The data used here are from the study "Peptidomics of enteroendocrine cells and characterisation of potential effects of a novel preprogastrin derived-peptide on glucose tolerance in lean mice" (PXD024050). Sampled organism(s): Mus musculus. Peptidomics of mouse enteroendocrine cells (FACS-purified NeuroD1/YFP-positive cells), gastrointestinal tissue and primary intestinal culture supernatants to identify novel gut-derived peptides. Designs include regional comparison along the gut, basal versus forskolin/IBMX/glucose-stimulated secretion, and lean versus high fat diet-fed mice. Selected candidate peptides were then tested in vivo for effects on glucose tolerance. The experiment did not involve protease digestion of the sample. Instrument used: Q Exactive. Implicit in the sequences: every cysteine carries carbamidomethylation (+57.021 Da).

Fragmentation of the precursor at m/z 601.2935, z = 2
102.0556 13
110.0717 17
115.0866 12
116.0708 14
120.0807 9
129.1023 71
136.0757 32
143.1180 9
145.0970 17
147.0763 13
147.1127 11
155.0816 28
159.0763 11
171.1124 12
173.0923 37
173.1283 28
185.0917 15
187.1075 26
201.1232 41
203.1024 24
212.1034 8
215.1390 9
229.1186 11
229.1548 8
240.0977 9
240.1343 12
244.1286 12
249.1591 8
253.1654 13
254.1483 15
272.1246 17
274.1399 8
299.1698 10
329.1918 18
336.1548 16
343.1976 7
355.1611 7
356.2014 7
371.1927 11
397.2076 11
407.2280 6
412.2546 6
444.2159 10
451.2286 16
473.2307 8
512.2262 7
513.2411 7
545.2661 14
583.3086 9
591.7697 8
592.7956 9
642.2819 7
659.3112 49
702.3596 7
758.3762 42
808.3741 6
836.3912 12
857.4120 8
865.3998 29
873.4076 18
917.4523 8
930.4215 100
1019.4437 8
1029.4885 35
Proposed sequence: ATVGDVNTDRPG
How sure: 99%
Modifications: none; Formula: C48H80N16O20; Calculated mass: 1200.5735 Da; Mass error: -0.9 ppm; Intensity explained: 38%; Bond coverage: 8 of 11; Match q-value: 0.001; Precursor neutral mass: 1200.572 Da; Order taken from the database: A1-T2, G4-D5, P11-G12
Peak identities:
102.0556 13 ?
110.0717 17 ?
115.0866 12 ?
116.0708 14 ?
120.0807 9 ?
129.1023 71 ?
136.0757 32 ?
143.1180 9 ?
145.0970 17 a(2)
147.0763 13 ?
147.1127 11 ?
155.0816 28 b(2)-H2O
159.0763 11 ?
171.1124 12 ?
173.0923 37 b(2)
173.1283 28 ?
185.0917 15 ?
187.1075 26 ?
201.1232 41 ?
203.1024 24 ?
212.1034 8 ?
215.1390 9 ?
229.1186 11 ?
229.1548 8 ?
240.0977 9 ?
240.1343 12 ?
244.1286 12 ?
249.1591 8 ?
253.1654 13 ?
254.1483 15 b(3)-H2O
272.1246 17 internal-VGD
274.1399 8 ?
299.1698 10 ?
329.1918 18 y(3)
336.1548 16 ?
343.1976 7 ?
355.1611 7 ?
356.2014 7 ?
371.1927 11 internal-VGDV
397.2076 11 ?
407.2280 6 ?
412.2546 6 ?
444.2159 10 b(5)
451.2286 16 ?
473.2307 8 ?
512.2262 7 ?
513.2411 7 ?
545.2661 14 y(5)
583.3086 9 ?
591.7697 8 ?
592.7956 9 ?
642.2819 7 y(6)-NH3
659.3112 49 y(6)
702.3596 7 ?
758.3762 42 b(8)
808.3741 6 ?
836.3912 12 ?
857.4120 8 ?
865.3998 29 ?
873.4076 18 b(9)
917.4523 8 ?
930.4215 100 y(9)
1019.4437 8 ?
1029.4885 35 b(10)